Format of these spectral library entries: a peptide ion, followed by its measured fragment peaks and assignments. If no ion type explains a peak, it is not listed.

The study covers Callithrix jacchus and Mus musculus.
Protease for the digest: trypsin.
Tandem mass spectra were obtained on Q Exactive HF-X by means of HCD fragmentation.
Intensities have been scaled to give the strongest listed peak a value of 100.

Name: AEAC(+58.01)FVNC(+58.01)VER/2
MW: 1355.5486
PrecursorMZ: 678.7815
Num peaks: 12
102.055 17 imm E
120.081 100 imm F
173.092 46 a(2)
175.119 39 y(1)
201.087 71 b(2)
272.125 19 b(3)
380.127 7 int. AC(+58.01)F
564.247 10 y(4)
777.354 33 y(6)
924.421 36 y(7)
1085.434 28 y(8)
1156.471 29 y(9)
Confidence: firm, 99%

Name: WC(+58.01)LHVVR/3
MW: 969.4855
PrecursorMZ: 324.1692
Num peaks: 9
72.081 83 imm V
86.097 100 imm L/I
110.071 56 imm H
159.092 26 imm W
175.119 21 y(1)
255.659 8 y(4) 2+
274.187 20 y(2)
373.257 27 y(3)
510.314 13 y(4)
Confidence: good, 95%

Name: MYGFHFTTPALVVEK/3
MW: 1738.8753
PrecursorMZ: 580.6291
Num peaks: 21
120.081 90 imm F
129.102 44 y(1)-H2O
130.086 29 y(1)-NH3
136.076 78 imm Y
147.113 43 y(1)
258.145 22 y(2)-H2O
267.116 100 a(2)
276.154 15 y(2)
282.182 15 int. PAL
295.112 12 b(2)
328.188 14 int. VVE
342.155 29 int. GFH
375.223 27 y(3)
381.249 18 int. PALV
474.291 14 y(4)
587.377 15 y(5)
658.412 12 y(6)
755.462 36 y(7)
856.509 11 y(8)
957.550 23 y(9)
1104.624 22 y(10)
Confidence: good, 90%